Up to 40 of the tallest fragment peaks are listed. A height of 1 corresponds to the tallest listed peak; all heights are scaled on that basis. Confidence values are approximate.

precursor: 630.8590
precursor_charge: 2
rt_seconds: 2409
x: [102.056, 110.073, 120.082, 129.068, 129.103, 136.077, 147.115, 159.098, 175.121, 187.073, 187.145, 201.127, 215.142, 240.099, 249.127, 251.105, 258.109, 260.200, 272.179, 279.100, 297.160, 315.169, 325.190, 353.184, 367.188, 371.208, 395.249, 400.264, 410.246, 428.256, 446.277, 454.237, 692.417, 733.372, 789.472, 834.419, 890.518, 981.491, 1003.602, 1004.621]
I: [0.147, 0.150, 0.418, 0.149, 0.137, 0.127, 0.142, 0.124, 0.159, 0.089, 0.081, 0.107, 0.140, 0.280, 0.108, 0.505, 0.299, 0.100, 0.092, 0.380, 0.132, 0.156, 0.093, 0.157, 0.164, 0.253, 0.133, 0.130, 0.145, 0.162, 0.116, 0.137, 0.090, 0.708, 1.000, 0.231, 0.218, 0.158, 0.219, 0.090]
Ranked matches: {"EQLTPGVVYVR": 0.99}
Modified residues: none
Calculated monoisotopic mass: 1259.6874 Da
Precursor error: +12.7 ppm
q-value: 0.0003
Precursor neutral mass: 1259.703 Da
Peptide ends: one end was not made by the enzyme
Order taken from the database: E1-Q2, G6-V10
Annotation: 102.06: a1 | 136.08: Imm-Y | 175.12: y1 | 240.10: b2-H2O | 258.11: b2 | 353.18: b3-H2O | 454.24: b4-H2O | 692.42: y6 | 789.47: y7 | 890.52: y8 | 1003.60: y9

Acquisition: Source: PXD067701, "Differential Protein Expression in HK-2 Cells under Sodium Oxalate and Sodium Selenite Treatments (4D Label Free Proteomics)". Sample: Homo sapiens. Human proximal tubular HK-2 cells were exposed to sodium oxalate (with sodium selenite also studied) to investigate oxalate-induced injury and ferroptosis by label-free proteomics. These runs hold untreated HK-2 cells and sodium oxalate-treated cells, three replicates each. Recorded for this sample: strain: HK-2; material: cells. The peptides come from proteins digested with trypsin. Tandem mass spectra were obtained on Q Exactive by means of HCD fragmentation.